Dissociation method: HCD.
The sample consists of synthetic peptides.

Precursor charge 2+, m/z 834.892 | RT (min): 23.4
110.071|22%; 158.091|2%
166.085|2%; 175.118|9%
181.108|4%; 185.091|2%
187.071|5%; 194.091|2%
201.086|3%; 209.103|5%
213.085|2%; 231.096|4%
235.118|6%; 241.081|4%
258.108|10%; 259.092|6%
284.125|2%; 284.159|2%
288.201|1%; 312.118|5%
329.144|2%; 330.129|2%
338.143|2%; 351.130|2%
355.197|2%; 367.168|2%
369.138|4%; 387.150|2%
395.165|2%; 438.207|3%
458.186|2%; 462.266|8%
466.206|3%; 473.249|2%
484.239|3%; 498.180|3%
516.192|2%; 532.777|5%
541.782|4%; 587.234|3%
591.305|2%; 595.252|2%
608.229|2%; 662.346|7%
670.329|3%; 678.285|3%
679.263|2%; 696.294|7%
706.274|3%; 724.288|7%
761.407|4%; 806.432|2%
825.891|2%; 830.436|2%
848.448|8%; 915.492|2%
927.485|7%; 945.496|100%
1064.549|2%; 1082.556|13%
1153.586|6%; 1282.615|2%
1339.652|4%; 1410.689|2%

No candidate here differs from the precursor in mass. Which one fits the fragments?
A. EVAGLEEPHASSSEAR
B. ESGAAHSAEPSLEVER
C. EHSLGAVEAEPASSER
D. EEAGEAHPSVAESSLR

Choice D (EEAGEAHPSVAESSLR). Ion matches (b and y): 1 for A, 1 for B, 1 for C and 21 for D.

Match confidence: 99%
Explained peaks: 110.07: imm H, 158.09: y1-NH3, 175.12: y1, 181.11: internal-AH-CO, 185.09: internal-PS, 187.07: internal-GE, 201.09: internal-EA, 209.10: internal-AH, 231.10: a2, 235.12: internal-HP, 241.08: b2-H2O, 258.11: internal-EAG, 259.09: b2, 284.16: internal-PSV, 288.20: y2, 312.12: b3-H2O, 329.14: internal-AGEA, 330.13: b3, 338.14: internal-EAH, 355.20: internal-PSVA, 369.14: b4-H2O, 387.15: b4, 395.17: internal-GEAH, 462.27: y4, 473.25: y9 2+, 484.24: internal-PSVAE, 498.18: b5-H2O, 516.19: b5, 532.78: y10-H2O 2+, 541.78: y10 2+, 587.23: b6, 591.31: y5, 595.25: b12-H2O 2+, 662.35: y6, 670.33: y13 2+, 696.29: a7, 706.27: b7-H2O, 724.29: b7, 761.41: y7, 825.89: precursor-H2O 2+, 830.44: y8-H2O, 848.45: y8, 927.49: y9-H2O, 945.50: y9, 1064.55: y10-H2O, 1082.56: y10, 1153.59: y11, 1339.65: y13, 1410.69: y14